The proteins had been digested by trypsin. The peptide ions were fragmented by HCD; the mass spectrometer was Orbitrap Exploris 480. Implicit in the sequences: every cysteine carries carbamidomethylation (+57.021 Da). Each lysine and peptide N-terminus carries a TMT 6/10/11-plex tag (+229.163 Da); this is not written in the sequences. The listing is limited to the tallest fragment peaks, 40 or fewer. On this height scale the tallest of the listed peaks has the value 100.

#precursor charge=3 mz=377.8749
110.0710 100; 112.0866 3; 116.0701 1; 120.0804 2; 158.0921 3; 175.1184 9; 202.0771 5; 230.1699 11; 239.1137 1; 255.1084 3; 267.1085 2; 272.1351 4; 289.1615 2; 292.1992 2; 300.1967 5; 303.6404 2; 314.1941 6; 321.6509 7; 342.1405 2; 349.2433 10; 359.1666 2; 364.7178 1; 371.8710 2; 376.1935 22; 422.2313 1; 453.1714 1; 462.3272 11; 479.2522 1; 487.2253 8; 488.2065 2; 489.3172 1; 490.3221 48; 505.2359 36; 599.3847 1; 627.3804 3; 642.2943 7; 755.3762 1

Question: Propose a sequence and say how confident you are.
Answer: FLHESNR
Match confidence: 99%

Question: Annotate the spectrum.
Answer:
mz,ion
175.1184,y1
289.1615,y2
376.1935,y3
505.2359,y4
642.2943,y5
321.6509,y5++
755.3762,y6
490.3221,b2
627.3804,b3
314.1941,b3++
422.2313,b5++
479.2522,b6++
158.0921,y1-NH3
272.1351,y2-NH3
359.1666,y3-NH3
487.2253,y4-H2O
488.2065,y4-NH3
349.2433,a1
462.3272,a2
599.3847,a3
371.8710,precursor-H2O+++
239.1137,internal-HE-CO
267.1085,internal-HE
110.0710,imm(H)
112.0866,imm(R-NH3)
120.0804,imm(F)
230.1699,tag ion

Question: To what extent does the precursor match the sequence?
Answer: The calculated m/z is 377.8751, so the error is -0.6 ppm.

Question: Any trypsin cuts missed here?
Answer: None present.

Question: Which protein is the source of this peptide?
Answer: 3-phosphoglycerate dehydrogenase (EG352_01610, A0A1Z3W001, Chryseobacterium indologenes), residues 115 to 121; the same sequence is also encoded elsewhere (other genes: 5).

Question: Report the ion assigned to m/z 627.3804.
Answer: That peak, m/z 627.3804, is b3: the first 3 residues (FLH), charge 1+.